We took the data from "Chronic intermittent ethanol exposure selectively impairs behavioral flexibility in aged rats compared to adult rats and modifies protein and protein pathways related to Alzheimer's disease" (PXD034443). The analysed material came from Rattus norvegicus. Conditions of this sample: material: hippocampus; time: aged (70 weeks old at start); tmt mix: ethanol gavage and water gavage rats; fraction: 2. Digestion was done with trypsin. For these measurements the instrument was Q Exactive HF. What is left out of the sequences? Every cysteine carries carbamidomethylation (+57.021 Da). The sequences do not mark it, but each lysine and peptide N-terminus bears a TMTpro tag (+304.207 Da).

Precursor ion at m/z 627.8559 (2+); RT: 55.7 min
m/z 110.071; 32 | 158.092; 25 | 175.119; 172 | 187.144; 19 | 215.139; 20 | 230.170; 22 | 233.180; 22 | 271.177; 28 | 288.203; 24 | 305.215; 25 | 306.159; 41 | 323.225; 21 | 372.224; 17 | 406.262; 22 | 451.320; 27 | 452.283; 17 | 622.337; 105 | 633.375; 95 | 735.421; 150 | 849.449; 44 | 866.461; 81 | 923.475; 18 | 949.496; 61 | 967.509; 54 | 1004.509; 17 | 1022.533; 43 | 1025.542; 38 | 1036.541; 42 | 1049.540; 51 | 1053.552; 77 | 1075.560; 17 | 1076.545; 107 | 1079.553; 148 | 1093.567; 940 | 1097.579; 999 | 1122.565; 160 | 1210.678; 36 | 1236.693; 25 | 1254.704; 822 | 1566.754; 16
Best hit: TSELMTLR (99%)
Molecular formula: C47[13C]7H96N12[15N]2O17S | Monoisotopic mass: 1253.6974 Da | Explained intensity: 37% | Bonds covered: 6 of 7 | Observed mass: 1253.697 Da | Residues the ladder does not order: S2-E3
Peaks accounted for: 158.09 [y1-NH3], 175.12 [y1], 271.18 [y2-NH3], 288.20 [y2], 305.22 [intact tag], 372.22 [y3-NH3], 406.26 [b1], 622.34 [b3], 633.38 [y5], 735.42 [b4], 849.45 [y7], 866.46 [b5], 949.50 [b6-H2O], 967.51 [b6], 1254.70 [precursor]